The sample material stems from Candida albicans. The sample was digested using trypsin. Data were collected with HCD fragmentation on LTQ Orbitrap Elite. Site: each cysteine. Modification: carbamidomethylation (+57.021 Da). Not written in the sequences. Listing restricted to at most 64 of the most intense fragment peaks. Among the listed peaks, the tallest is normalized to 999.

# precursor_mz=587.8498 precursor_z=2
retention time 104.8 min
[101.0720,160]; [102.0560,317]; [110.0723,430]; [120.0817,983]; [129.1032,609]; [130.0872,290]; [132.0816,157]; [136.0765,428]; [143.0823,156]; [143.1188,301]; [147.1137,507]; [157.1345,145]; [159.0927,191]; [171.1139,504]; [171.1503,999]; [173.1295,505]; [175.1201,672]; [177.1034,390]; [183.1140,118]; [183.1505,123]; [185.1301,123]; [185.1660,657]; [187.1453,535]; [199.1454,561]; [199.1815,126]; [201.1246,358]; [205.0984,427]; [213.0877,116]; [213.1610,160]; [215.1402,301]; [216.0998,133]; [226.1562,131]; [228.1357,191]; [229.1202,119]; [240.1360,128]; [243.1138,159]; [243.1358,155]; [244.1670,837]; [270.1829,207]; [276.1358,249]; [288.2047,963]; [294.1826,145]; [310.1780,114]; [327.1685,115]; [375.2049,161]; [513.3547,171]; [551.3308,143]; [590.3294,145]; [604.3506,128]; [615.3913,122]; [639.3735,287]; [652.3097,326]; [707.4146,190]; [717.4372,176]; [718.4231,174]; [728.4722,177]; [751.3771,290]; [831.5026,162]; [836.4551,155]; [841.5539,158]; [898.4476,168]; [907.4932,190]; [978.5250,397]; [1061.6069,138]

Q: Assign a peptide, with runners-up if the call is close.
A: LGSSLINFVPK - confident

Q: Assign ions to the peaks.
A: [(120.0817, "Imm-F"), (129.1032, "y1-H2O"), (130.0872, "y1-NH3"), (143.1188, "a2"), (147.1137, "y1"), (171.1139, "b2"), (226.1562, "y2-H2O"), (240.1360, "b3-H2O"), (244.1670, "y2"), (327.1685, "b4-H2O"), (375.2049, "internal-INF"), (604.3506, "y5"), (717.4372, "y6"), (1061.6069, "y10")]

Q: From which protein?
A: Rab proteins geranylgeranyltransferase component A (MRS6, O93831), residues 459 to 469.

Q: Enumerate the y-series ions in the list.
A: y1, y2, y5, y6 and y10.